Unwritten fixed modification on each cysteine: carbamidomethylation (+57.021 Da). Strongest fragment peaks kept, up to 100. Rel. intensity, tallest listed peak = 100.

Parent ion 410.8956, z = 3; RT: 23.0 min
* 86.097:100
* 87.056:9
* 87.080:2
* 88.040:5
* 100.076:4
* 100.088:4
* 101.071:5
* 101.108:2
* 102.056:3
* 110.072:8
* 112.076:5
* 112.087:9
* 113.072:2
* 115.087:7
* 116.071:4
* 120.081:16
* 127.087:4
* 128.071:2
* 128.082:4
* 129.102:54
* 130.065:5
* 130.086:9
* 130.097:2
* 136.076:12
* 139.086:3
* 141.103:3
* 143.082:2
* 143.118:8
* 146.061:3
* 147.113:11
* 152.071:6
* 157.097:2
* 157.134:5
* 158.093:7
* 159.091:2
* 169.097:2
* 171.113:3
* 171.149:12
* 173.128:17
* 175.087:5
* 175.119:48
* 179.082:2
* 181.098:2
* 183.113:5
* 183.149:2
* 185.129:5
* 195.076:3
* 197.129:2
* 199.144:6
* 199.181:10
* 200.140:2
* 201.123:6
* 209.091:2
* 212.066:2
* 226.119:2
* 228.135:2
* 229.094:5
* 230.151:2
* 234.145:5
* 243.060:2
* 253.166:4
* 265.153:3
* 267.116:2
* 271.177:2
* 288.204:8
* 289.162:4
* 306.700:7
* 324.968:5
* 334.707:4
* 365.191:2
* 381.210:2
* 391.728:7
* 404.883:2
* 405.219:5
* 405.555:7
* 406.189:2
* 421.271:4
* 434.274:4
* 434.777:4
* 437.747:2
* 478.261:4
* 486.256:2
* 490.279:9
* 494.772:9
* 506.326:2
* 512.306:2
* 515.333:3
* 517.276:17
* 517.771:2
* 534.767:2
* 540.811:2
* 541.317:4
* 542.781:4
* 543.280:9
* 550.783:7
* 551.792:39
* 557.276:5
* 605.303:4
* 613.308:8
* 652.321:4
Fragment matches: [(175.119, "y1 +R"), (288.204, "y2 +L"), (490.279, "y3 +W[+15.9949]"), (605.303, "y4 +D"), (381.210, "y5++ +R"), (437.747, "y6++ +L"), (494.772, "y7++ +N"), (551.792, "y8++ +N"), (158.093, "y1-NH3"), (271.177, "y2-NH3"), (486.256, "y7-NH3++"), (542.781, "y8-H2O++"), (543.280, "y8-NH3++"), (226.119, "b2-NH3"), (113.072, "b2-H2O++"), (101.108, "a1"), (405.219, "prec-NH3+++"), (86.097, "imm L/I"), (87.056, "imm N"), (88.040, "imm D"), (112.087, "imm R-NH3"), (159.091, "imm W"), (405.555, "prec-NH3+++ M+1")]
Candidate sequences: {"KNNLRDW[+15.9949]LR": "90%"}
Modifications: oxidation on W7 | Molecular formula: C53H87N19O15 | Bond coverage: 8 of 8 | Observed mass: 1229.665 Da

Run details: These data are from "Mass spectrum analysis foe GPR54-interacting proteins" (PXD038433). The sample comes from Mus musculus. The sample was digested using trypsin. Fragment spectra were generated by HCD and measured on Q Exactive.